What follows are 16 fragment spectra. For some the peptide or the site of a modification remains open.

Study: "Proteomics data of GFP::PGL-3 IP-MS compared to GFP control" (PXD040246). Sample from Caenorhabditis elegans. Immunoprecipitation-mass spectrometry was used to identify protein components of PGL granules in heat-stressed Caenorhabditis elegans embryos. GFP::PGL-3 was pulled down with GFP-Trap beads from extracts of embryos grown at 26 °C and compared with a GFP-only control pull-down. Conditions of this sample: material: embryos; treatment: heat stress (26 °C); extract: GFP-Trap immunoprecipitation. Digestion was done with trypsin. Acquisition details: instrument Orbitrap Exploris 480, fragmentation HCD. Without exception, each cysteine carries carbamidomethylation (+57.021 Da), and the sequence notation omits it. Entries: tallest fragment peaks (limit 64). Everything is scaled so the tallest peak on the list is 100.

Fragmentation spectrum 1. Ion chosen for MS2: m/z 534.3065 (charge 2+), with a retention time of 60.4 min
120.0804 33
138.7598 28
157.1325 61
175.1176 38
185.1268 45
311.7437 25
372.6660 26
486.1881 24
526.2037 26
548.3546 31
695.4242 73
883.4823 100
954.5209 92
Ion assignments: {"y1 +R": 175.1176, "y4 +LFI": 548.3546, "y5 +F": 695.4242, "y7 +GM": 883.4823, "y8 +A": 954.5209, "b2 +IA": 185.1268, "a2": 157.1325, "immonium F": 120.0804}
Match: IAGMFLFIR
ID confidence: fairly high
Calculated monoisotopic mass: 1066.5998 Da
Bond coverage: 5 of 8

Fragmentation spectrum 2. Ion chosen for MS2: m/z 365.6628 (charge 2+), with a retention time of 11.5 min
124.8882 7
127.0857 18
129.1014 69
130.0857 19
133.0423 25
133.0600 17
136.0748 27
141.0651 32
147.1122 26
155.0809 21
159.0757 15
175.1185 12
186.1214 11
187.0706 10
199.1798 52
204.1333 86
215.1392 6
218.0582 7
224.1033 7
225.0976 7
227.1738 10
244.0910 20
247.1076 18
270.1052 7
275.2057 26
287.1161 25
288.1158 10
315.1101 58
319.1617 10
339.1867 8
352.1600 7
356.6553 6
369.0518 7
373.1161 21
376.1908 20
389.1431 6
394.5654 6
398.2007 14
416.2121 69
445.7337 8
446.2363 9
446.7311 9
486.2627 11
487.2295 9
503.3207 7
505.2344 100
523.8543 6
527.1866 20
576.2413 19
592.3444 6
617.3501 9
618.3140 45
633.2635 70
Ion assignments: none
Match: no reliable match

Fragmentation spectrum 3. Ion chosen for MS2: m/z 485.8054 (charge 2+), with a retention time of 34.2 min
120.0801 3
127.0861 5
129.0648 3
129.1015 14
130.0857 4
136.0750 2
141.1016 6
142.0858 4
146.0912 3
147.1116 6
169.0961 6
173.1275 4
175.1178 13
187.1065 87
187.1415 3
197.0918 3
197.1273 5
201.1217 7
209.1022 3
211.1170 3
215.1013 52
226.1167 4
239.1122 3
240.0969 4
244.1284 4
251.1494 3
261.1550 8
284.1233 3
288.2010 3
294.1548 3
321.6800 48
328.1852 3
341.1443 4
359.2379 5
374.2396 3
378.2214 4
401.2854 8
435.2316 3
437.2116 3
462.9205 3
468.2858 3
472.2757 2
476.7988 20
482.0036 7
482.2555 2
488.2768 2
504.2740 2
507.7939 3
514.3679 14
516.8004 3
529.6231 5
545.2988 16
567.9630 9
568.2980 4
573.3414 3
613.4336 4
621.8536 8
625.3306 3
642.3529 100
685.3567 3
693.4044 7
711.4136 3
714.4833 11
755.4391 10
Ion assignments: {"y1 +R": 175.1178, "y2 +I": 288.2010, "y3 +L": 401.2854, "y4 +I": 514.3679, "y5 +V": 613.4336, "y6 +T": 714.4833, "b2-H2O": 239.1122, "b2-NH3": 240.0969, "b3-NH3": 341.1443, "parent-H2O 2+": 476.7988}
Match: QQTVILIR
ID confidence: fairly high
Calculated monoisotopic mass: 969.5971 Da
Bond coverage: 6 of 7

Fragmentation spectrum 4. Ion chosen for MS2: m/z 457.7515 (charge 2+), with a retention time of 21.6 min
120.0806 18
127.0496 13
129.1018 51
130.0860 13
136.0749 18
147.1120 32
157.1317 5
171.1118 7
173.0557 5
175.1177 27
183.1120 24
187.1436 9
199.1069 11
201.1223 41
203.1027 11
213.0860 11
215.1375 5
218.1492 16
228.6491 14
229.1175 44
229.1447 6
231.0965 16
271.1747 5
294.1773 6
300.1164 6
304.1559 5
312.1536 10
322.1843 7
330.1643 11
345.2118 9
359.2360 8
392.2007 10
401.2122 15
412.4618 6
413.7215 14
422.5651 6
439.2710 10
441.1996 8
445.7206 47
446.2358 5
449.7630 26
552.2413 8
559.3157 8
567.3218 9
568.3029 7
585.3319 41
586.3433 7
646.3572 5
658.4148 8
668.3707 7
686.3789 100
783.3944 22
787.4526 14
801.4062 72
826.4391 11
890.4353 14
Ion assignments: {"y1 +R": 175.1177, "y3 +AI": 359.2360, "y4 2+ +P": 228.6491, "y5 +E": 585.3319, "y6 +T": 686.3789, "y7 +D": 801.4062, "b2 +LD": 229.1175, "b3 +T": 330.1643, "y2-NH3": 271.1747, "y5-H2O": 567.3218, "y5-NH3": 568.3029, "y6-H2O": 668.3707, "y7-H2O": 783.3944, "y7-H2O 2+": 392.2007, "b3-H2O": 312.1536, "b4-H2O": 441.1996, "a2": 201.1223, "int(TE-CO)": 203.1027, "int(TE-H2O)": 213.0860, "int(TE)": 231.0965}
Match: LDTEPAIR
ID confidence: fairly high
Calculated monoisotopic mass: 913.4869 Da
Bond coverage: 6 of 7

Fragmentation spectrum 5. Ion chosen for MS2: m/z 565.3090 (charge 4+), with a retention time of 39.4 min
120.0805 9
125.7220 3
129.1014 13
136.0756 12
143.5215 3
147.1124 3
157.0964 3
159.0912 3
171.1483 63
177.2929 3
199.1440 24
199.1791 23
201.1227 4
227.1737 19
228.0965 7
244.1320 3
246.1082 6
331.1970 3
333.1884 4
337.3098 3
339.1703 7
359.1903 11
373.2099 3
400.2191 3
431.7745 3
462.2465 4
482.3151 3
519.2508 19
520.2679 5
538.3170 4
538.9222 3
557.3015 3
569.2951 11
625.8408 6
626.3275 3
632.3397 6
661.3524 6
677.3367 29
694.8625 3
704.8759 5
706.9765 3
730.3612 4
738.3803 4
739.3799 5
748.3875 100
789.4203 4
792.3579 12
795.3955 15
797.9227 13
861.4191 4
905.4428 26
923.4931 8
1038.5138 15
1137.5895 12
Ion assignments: none
Match: unassigned

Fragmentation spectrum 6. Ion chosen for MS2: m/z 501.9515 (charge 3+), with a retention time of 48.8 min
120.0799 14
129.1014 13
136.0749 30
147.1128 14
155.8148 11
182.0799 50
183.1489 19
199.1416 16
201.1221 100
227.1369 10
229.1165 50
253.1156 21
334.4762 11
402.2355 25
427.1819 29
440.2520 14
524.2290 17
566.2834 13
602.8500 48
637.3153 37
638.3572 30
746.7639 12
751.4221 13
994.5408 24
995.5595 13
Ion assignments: {"y1 +K": 147.1128, "y5": 638.3572, "y6 +L": 751.4221, "y10 2+": 602.8500, "y10 3+": 402.2355, "b2 +DL": 229.1165, "b9": 994.5408, "y1-H2O": 129.1014, "a2": 201.1221, "immonium Y": 136.0749}
Match: DLAPIDKLQSLYK
ID confidence: fairly high
Calculated monoisotopic mass: 1502.8344 Da
Bond coverage: 6 of 12

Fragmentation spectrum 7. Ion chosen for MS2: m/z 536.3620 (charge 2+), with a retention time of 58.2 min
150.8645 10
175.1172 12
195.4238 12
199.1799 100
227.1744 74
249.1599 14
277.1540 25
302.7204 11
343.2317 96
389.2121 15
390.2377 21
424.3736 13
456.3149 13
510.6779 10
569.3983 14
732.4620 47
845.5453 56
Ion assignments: {"y3 +PVK": 343.2317, "y4 +I": 456.3149, "y5 +L": 569.3983, "y6 +Y": 732.4620, "y7 +I": 845.5453, "b2 +IL": 227.1744, "a2": 199.1799, "int(IY-CO)": 249.1599, "int(IY)": 277.1540, "int(LIY)": 390.2377}
Match: ILIYLIPVK
ID confidence: high
Calculated monoisotopic mass: 1070.7104 Da
Bond coverage: 5 of 8

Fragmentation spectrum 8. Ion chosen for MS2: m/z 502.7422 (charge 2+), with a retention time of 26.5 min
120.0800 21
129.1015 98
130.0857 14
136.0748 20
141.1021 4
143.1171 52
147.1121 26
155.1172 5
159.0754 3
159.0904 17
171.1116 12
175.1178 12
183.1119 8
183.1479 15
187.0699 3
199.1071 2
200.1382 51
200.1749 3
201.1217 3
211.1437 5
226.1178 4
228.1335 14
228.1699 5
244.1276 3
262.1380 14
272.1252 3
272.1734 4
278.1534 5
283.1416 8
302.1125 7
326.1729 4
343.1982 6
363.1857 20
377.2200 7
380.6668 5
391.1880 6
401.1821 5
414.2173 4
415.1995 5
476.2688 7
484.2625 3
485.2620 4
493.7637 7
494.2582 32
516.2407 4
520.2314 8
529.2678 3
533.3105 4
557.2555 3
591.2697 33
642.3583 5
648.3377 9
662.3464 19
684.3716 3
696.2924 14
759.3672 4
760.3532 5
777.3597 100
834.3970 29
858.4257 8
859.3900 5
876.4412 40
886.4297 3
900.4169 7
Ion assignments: {"y1 +R": 175.1178, "y3 +SE": 391.1880, "y4 +E": 520.2314, "y5 +A": 591.2697, "y6 +W": 777.3597, "b2 +NL": 228.1335, "b3 +W": 414.2173, "y6-NH3 2+": 380.6668, "a2": 200.1382, "immonium W": 159.0904}
Match: NLWAESER
ID confidence: medium

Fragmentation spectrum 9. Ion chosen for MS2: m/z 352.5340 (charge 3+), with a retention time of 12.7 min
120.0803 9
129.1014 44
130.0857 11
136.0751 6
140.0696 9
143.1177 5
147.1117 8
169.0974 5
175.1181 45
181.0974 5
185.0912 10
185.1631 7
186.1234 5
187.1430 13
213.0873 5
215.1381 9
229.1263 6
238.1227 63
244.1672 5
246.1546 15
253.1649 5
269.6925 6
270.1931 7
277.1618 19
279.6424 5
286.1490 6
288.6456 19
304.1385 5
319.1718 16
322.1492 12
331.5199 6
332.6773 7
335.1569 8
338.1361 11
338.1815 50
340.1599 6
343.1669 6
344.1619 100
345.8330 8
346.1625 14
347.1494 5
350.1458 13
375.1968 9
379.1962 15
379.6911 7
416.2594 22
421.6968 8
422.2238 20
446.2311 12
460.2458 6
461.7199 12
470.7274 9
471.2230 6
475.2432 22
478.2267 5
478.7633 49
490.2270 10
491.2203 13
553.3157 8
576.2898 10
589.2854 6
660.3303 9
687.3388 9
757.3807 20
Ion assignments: {"y1 +R": 175.1181, "y2 +A": 246.1546, "y3 +E": 375.1968, "y4 +D": 490.2270, "y5 +V": 589.2854, "y6 +A": 660.3303, "y7 +P": 757.3807, "y7 2+": 379.1962, "y2-NH3": 229.1263, "y5-H2O 2+": 286.1490, "a2": 143.1177}
Match: LGKPAVDEAR
ID confidence: high
Calculated monoisotopic mass: 1054.5771 Da
Bond coverage: 7 of 9

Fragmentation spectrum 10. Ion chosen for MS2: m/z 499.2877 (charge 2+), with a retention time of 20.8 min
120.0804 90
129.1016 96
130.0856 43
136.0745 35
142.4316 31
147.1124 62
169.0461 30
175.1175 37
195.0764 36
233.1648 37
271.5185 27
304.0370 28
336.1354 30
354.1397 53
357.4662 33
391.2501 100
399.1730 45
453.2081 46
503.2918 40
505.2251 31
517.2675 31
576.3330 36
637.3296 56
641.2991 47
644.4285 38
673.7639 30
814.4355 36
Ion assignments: {"y1 +K": 147.1124, "y6": 644.4285, "y7 2+ +H": 391.2501, "b3 +SEH": 354.1397, "b4 +V": 453.2081, "b6 +LA": 637.3296, "y1-H2O": 129.1016, "y1-NH3": 130.0856}
Match: SEHVLALTK
ID confidence: fairly high
Calculated monoisotopic mass: 996.5604 Da
Bond coverage: 5 of 8

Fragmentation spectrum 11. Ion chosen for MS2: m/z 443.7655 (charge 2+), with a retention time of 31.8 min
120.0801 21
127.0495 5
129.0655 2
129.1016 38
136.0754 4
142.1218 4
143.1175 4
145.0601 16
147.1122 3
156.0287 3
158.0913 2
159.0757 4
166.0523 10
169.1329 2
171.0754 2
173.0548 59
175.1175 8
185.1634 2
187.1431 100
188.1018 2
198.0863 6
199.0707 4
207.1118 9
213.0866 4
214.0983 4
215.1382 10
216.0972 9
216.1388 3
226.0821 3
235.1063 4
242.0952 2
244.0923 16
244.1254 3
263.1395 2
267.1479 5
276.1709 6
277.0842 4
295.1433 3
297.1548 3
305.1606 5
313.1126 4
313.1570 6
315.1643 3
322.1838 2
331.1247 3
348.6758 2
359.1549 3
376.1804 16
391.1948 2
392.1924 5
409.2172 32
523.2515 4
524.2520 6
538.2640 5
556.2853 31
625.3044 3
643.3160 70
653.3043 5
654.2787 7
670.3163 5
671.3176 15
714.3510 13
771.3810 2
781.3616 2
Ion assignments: none
Match: no peptide assigned

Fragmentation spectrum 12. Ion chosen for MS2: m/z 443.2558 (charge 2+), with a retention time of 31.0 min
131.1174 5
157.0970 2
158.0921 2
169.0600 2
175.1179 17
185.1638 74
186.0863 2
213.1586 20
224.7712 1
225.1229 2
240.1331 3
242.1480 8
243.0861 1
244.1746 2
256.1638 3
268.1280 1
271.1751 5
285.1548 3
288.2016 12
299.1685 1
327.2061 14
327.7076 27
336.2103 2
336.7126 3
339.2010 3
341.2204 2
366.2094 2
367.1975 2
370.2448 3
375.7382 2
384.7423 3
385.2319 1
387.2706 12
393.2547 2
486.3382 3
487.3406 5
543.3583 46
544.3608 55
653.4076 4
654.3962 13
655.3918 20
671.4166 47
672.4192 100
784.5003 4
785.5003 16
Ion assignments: none
Match: no confident match

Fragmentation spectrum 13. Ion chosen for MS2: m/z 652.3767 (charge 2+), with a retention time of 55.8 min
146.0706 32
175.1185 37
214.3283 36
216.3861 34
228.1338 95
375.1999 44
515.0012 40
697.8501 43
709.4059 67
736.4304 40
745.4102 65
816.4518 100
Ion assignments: {"y1 +R": 175.1185, "y6": 745.4102, "y7 +A": 816.4518, "b2 +LN": 228.1338, "b3 +F": 375.1999}
Match: LNFIAQIVETR
ID confidence: medium

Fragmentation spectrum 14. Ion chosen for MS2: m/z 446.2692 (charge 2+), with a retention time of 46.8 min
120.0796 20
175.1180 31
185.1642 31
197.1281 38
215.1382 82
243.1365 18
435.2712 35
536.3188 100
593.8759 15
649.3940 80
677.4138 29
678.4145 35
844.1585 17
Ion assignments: {"y1 +R": 175.1180, "y3 +FL": 435.2712, "y4 +T": 536.3188, "y5 +I": 649.3940, "b2 +EI": 243.1365, "a2": 215.1382, "immonium F": 120.0796}
Match: EIITFLR
ID confidence: fairly high
Calculated monoisotopic mass: 890.5226 Da
Bond coverage: 4 of 6

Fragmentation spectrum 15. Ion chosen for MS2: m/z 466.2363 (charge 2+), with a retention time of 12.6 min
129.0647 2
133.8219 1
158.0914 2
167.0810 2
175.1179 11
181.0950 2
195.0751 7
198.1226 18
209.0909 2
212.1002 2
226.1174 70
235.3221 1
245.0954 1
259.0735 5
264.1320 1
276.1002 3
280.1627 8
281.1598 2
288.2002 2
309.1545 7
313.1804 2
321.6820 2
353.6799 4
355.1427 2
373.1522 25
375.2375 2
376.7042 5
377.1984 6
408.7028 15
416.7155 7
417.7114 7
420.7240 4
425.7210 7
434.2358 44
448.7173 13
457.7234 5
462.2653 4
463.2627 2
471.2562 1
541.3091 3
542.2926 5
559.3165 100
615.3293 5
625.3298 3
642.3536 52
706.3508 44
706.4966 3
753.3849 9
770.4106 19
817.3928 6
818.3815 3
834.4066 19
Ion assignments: none
Match: no confident match

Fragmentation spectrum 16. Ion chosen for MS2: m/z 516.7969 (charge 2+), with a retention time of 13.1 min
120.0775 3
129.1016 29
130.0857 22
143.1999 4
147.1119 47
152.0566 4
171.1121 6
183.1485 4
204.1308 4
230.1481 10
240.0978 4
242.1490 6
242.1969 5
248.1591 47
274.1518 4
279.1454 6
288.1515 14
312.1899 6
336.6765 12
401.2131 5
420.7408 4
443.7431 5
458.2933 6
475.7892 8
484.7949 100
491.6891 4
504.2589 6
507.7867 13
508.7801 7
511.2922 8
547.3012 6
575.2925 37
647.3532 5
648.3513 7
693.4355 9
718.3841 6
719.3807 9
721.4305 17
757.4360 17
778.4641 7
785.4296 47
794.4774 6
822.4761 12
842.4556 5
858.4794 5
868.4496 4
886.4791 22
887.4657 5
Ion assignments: {"y1 +K": 147.1119, "y2 +T": 248.1591, "y4 +PL": 458.2933, "b4": 504.2589, "b5 +A": 575.2925, "b5 2+": 288.1515, "b6 2+ +P": 336.6765, "b7 +L": 785.4296, "b8 +T": 886.4791, "b8 2+": 443.7431, "y1-H2O": 129.1016, "y1-NH3": 130.0857, "y2-H2O": 230.1481, "y8-H2O": 858.4794, "b5-CH4SO": 511.2922, "b5-H2O 2+": 279.1454, "b7-CH4SO": 721.4305, "b8-CH4SO": 822.4761, "a2": 242.1969, "a5": 547.3012, "a7": 757.4360, "parent-CH4SO 2+": 484.7949, "parent-H2O 2+": 507.7867, "int(PLT)": 312.1899}
Match: RIM(+15.99)SAPLTK
ID confidence: medium